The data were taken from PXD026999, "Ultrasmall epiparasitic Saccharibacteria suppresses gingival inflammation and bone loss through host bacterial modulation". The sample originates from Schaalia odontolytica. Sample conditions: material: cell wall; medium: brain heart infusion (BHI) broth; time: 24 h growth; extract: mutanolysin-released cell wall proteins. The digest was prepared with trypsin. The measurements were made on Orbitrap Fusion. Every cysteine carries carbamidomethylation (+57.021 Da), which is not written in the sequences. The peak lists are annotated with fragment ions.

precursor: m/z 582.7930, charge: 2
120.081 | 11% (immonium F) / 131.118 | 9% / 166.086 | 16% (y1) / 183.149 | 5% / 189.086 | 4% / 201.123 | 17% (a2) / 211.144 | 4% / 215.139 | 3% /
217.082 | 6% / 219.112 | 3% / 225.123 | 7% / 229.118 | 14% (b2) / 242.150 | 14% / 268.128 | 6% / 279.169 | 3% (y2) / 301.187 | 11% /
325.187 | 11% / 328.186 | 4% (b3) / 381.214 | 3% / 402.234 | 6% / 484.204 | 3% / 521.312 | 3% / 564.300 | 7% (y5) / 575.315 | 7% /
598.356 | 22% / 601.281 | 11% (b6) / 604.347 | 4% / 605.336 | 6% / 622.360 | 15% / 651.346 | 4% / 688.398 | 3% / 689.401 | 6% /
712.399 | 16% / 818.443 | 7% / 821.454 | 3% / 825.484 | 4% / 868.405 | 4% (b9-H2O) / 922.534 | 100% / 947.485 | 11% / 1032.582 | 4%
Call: DLVDSAPSTIF
Estimated confidence: near certain, 99%
PTMs: none | Chemical formula: C52H81N11O19 | Explained intensity: 22% | Bonds covered: 5 of 10 | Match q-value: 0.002 | Source protein: Large ribosomal subunit protein bL12 (rplL, A0A0V8S033) | Position in protein: 91-101 | Measured neutral mass: 1163.571 Da | Order taken from the database: D1-L2, D4-A6, P7-T9